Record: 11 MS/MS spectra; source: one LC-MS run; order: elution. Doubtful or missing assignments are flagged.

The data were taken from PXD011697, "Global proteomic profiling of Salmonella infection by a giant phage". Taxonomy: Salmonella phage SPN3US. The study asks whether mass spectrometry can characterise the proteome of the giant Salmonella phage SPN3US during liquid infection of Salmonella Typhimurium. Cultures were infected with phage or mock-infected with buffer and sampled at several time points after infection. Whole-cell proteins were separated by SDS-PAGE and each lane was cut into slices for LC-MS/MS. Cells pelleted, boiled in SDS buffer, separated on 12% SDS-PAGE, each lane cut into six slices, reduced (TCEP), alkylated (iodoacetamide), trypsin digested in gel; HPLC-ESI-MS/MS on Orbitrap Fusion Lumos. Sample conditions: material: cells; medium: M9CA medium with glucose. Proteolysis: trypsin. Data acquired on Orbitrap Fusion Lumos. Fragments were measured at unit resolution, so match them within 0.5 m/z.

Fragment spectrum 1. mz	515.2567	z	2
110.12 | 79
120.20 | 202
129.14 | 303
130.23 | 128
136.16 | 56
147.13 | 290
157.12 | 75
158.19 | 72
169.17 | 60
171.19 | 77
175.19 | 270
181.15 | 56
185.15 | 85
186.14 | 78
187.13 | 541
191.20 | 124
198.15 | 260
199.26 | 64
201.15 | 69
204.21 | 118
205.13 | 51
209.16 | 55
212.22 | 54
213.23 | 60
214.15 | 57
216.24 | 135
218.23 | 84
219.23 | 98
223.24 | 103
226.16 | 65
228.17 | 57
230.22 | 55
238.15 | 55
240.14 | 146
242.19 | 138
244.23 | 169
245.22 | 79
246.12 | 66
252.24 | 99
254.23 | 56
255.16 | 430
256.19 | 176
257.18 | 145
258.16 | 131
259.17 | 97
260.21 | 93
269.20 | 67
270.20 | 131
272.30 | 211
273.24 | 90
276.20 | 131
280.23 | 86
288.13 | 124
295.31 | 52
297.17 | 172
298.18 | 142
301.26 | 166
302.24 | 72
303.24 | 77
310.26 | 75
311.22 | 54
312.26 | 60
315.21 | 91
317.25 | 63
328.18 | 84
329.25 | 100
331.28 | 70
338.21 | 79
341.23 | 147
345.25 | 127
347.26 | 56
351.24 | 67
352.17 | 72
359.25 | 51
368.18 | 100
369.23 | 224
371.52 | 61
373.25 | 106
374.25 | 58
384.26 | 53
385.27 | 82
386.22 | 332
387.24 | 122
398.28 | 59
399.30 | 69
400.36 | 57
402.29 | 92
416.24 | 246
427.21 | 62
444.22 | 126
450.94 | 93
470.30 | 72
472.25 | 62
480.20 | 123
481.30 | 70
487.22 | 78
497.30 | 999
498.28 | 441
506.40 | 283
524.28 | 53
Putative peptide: unknown
Observed mass: 1028.499 Da

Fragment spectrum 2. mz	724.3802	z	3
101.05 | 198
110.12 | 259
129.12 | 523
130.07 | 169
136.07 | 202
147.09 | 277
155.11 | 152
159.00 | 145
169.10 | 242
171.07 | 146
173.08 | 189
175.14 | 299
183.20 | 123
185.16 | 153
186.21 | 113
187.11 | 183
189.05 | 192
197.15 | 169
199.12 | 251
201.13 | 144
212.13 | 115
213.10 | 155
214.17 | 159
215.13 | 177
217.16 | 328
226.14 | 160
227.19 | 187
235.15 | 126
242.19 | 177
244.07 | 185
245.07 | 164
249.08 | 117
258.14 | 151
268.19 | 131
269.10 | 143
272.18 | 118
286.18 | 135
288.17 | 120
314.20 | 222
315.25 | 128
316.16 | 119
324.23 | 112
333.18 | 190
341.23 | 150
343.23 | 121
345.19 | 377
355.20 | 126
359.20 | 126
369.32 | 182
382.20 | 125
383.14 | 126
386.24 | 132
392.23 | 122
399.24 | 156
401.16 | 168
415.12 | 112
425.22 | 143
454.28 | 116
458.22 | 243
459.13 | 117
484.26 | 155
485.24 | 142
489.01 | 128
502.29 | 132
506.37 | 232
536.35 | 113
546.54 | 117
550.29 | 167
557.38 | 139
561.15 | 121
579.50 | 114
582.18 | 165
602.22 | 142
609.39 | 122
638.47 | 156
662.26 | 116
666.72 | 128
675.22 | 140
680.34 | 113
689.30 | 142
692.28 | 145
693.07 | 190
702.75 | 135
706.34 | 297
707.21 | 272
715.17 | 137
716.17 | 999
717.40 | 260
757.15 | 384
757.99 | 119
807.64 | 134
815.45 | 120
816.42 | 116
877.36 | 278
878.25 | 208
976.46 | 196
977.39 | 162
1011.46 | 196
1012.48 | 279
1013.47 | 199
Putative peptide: no confident match
Observed mass: 2170.119 Da

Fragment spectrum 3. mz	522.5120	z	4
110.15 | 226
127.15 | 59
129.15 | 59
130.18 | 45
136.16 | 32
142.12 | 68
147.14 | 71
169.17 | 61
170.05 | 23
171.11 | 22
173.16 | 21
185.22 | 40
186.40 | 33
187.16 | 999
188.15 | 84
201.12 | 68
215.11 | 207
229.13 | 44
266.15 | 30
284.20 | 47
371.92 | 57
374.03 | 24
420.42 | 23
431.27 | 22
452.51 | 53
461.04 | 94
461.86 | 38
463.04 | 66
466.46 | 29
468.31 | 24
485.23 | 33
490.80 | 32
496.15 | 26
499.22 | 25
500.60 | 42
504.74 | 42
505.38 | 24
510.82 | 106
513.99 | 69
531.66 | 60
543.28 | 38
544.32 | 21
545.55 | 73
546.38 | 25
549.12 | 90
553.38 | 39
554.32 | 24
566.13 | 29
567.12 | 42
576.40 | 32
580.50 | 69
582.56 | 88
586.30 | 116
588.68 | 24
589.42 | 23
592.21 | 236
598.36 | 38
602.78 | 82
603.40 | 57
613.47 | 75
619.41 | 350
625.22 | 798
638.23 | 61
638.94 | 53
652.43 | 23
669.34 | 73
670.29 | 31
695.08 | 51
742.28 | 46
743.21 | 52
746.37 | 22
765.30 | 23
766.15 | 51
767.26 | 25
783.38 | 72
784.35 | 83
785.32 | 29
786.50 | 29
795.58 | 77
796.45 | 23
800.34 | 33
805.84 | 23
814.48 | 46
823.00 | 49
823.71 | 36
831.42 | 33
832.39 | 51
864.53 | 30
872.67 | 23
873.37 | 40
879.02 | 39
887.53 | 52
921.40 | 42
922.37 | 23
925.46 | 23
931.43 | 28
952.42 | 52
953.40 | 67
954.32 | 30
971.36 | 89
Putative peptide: unidentified
Observed mass: 2086.019 Da

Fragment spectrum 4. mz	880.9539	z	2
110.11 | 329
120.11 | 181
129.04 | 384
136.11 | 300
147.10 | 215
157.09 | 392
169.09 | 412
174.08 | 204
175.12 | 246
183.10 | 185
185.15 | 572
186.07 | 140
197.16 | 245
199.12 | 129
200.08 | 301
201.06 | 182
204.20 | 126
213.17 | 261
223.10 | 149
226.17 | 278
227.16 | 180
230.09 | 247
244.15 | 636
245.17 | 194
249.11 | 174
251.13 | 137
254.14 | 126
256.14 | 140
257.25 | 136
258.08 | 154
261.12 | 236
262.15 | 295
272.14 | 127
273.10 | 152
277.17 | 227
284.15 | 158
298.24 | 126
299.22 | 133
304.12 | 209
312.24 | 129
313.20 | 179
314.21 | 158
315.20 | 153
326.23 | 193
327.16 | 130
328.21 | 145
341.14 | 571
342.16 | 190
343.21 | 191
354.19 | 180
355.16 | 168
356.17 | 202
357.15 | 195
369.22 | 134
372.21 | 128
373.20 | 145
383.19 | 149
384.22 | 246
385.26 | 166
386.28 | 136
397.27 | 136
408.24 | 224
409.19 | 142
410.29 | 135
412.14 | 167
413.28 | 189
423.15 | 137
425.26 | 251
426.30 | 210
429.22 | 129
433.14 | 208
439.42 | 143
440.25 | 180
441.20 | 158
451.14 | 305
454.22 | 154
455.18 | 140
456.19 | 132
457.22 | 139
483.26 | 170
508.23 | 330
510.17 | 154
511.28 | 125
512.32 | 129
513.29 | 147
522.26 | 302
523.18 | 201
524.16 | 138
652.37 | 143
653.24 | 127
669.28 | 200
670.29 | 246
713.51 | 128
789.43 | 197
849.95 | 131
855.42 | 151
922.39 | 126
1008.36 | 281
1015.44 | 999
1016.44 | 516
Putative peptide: no peptide assigned
Observed mass: 1759.893 Da

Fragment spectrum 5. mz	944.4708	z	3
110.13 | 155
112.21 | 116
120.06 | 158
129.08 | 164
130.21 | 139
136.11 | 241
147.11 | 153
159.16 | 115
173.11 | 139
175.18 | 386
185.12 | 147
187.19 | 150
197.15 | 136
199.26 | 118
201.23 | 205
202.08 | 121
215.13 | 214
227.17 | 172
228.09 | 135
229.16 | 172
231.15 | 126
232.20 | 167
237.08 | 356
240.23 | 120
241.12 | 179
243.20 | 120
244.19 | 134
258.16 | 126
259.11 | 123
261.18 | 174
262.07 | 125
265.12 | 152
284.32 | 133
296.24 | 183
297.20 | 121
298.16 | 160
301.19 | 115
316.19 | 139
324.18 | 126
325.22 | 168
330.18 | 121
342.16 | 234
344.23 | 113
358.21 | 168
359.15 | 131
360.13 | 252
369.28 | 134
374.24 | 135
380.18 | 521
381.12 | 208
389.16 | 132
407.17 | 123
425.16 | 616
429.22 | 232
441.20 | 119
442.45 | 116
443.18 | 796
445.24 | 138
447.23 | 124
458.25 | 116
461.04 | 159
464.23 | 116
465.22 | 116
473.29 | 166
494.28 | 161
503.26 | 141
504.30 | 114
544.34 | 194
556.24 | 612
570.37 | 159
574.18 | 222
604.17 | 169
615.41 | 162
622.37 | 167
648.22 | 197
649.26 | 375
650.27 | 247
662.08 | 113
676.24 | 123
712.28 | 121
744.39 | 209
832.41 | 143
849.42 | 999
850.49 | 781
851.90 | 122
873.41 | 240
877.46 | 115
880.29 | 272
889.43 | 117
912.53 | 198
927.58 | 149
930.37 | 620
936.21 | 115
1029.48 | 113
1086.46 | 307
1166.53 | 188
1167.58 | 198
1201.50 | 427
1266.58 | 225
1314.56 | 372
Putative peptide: none found
Observed mass: 2830.391 Da

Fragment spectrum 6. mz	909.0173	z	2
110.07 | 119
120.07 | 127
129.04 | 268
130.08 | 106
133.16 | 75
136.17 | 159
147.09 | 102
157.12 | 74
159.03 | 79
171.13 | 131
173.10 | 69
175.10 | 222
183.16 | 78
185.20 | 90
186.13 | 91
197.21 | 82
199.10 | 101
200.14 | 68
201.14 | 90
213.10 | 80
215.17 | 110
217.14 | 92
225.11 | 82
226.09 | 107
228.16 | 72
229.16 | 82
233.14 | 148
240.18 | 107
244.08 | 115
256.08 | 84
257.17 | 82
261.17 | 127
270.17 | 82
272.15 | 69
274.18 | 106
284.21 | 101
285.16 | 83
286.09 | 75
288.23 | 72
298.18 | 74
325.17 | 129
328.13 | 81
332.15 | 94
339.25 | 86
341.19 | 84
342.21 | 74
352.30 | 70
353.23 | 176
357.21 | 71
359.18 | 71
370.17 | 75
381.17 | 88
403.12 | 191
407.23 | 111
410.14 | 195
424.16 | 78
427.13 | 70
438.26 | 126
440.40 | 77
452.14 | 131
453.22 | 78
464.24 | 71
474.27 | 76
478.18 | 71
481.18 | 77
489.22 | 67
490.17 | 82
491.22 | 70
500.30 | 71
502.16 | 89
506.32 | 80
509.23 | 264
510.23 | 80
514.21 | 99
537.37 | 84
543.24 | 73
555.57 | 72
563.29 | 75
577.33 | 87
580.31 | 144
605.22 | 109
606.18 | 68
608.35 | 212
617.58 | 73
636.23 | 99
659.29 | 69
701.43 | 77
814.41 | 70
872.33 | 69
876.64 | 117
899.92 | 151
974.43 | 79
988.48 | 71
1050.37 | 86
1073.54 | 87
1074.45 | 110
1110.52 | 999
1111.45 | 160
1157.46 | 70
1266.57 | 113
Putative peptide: unassigned
Observed mass: 1816.020 Da

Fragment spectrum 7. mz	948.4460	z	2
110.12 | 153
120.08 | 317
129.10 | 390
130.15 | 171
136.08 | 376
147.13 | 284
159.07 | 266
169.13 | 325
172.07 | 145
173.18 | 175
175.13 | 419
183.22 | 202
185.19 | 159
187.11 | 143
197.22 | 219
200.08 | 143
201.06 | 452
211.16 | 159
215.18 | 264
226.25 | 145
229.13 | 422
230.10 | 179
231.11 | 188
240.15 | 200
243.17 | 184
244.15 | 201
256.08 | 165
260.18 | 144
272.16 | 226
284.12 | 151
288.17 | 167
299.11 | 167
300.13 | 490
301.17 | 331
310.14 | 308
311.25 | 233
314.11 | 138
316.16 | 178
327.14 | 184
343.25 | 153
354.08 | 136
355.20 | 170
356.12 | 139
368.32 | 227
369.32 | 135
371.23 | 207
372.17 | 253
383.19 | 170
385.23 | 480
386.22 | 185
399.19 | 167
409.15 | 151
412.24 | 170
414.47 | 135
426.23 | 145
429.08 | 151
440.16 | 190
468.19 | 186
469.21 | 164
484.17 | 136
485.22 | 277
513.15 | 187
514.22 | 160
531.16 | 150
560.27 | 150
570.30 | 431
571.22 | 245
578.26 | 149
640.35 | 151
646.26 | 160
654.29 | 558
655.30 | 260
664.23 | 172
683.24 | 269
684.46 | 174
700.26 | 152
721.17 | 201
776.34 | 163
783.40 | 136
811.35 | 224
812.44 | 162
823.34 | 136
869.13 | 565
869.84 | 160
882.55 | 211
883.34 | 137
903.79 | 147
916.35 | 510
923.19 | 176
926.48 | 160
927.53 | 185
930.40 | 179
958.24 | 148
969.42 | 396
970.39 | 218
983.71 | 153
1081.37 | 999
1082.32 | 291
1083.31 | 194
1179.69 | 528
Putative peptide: none found
Observed mass: 1894.877 Da

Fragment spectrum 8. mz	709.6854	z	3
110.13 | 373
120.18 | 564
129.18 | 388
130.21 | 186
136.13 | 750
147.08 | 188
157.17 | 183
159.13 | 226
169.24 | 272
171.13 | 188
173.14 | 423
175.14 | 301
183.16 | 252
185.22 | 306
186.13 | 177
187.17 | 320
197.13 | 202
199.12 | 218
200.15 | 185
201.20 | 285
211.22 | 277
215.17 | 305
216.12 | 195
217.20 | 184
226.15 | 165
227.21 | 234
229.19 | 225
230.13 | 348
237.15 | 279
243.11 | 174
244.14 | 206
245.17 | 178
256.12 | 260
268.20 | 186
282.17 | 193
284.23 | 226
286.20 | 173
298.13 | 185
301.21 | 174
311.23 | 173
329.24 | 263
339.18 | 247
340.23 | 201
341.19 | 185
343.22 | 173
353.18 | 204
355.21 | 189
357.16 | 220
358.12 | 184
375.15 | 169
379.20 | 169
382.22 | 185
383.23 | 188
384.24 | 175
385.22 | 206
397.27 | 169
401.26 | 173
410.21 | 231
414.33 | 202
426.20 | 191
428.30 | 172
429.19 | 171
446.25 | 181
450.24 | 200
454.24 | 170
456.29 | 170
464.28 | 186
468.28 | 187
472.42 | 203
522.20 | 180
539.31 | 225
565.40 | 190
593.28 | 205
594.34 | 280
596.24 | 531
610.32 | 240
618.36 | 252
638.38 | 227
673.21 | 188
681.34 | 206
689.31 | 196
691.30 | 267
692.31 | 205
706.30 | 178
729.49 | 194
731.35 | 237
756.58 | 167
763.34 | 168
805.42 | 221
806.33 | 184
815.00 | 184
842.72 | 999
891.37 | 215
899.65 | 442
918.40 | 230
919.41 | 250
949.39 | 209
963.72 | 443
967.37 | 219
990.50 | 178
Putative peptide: no reliable match
Observed mass: 2126.034 Da

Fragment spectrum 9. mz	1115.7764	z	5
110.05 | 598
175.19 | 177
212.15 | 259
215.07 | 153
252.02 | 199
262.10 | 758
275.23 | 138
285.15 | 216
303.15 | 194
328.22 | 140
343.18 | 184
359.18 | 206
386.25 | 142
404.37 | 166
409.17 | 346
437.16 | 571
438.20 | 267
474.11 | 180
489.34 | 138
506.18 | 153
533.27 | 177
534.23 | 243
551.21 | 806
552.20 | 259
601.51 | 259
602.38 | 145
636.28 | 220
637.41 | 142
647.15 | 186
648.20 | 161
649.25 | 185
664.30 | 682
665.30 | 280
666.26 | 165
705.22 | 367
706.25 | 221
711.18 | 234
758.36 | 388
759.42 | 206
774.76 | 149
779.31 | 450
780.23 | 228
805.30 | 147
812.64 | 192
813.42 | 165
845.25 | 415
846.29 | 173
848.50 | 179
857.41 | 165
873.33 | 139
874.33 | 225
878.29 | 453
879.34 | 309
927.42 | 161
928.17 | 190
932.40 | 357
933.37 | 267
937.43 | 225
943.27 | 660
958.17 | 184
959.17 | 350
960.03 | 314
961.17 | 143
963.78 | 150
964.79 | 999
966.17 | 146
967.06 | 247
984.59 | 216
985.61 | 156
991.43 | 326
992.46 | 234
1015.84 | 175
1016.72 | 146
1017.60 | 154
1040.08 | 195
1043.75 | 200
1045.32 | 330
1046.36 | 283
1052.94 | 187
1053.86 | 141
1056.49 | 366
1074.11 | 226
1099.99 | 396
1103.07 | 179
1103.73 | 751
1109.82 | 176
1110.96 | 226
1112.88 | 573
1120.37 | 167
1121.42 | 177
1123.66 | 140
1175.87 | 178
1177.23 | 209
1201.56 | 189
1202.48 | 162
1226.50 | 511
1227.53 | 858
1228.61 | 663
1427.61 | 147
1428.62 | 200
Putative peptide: unidentified
Observed mass: 5573.846 Da

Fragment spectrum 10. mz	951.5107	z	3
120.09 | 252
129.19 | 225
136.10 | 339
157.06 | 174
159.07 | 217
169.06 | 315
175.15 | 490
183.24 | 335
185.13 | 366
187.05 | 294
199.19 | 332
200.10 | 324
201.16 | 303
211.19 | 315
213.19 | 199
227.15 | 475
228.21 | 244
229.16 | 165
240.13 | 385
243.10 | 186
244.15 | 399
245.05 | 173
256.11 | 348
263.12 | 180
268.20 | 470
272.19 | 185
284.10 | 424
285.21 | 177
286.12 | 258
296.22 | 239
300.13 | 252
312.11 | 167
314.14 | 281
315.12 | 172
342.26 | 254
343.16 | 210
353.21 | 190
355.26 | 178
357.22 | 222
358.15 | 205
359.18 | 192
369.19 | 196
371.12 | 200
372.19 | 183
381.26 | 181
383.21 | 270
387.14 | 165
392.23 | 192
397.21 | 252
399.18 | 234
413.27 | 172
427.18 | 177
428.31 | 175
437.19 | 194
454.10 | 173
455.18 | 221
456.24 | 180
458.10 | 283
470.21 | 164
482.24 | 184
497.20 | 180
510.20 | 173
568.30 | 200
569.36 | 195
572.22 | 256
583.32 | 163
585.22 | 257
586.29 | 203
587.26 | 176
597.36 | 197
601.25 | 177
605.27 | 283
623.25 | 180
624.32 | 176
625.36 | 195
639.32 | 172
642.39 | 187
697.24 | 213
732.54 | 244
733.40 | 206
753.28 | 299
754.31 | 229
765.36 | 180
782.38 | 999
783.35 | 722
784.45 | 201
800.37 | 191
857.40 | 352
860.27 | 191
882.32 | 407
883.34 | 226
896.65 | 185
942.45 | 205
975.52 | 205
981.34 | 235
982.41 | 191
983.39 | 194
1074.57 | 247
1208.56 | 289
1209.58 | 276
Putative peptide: unidentified
Observed mass: 2851.510 Da

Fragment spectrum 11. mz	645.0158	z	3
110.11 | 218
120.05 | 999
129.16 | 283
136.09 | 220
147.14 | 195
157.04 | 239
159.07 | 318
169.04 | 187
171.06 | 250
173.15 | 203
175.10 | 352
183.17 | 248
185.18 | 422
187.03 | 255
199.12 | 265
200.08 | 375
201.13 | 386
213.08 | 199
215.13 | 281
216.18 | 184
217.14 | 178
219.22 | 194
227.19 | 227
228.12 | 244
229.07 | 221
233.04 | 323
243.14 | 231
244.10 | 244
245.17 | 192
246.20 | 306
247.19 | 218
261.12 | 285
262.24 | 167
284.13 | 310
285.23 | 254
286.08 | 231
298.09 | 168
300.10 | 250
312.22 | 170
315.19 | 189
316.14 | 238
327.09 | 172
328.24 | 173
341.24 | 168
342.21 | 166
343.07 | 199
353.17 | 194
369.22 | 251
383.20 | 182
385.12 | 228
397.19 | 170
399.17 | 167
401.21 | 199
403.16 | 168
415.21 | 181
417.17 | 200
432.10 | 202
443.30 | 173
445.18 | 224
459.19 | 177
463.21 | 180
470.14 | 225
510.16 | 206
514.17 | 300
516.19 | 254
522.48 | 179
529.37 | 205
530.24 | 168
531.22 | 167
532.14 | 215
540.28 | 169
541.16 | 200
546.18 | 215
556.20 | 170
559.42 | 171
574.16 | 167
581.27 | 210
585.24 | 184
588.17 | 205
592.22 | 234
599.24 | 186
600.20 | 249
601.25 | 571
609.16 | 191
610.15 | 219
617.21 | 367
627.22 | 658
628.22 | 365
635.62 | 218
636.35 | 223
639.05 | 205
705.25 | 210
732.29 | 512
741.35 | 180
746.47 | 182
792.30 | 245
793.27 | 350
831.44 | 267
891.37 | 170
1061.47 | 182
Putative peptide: not identified
Observed mass: 1932.026 Da